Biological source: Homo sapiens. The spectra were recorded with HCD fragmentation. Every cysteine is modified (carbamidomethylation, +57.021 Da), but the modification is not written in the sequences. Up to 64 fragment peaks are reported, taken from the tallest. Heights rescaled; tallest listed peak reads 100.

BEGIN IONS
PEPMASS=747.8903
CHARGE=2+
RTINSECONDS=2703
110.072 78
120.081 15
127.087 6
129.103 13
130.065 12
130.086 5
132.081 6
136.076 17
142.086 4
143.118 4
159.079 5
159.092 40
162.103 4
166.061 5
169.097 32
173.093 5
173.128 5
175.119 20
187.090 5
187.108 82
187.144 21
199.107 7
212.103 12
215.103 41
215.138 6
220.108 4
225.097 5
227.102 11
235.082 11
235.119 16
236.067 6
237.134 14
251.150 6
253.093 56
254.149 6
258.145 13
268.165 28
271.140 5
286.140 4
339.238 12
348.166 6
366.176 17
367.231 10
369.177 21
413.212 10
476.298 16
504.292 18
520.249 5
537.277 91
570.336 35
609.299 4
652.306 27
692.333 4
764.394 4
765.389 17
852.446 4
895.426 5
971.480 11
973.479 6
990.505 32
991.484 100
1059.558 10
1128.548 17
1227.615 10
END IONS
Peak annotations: 175.12 is y1 +R; 537.28 is y5; 652.31 is y6 +N[Deamidated]; 765.39 is y7 +L; 991.48 is y9 +PE; 1128.55 is y10 +H; 1227.62 is y11 +V; 169.10 is b2 +PA; 268.17 is b3 +V; 367.23 is b4 +V; 504.29 is b5 +H; 520.25 is y5-17; 973.48 is y9-18; 339.24 is a4; 476.30 is a5; 199.11 is internal PE-28; 227.10 is internal PE; 235.12 is internal HP; 237.13 is internal VH; 286.14 is internal LN[Deamidated]G; 110.07 is immonium H; 136.08 is immonium Y
Likeliest peptide: PAVVHPELN[Deamidated]GAAYR
Reliability: firm
Modifications: deamidation on N9; Precursor error: +2.3 ppm; Explained intensity: 49%; Protein match: C-terminal-binding protein 1 (CTBP1, Q13363); Order taken from the database: P1-A2, P6-E7, G10-Y13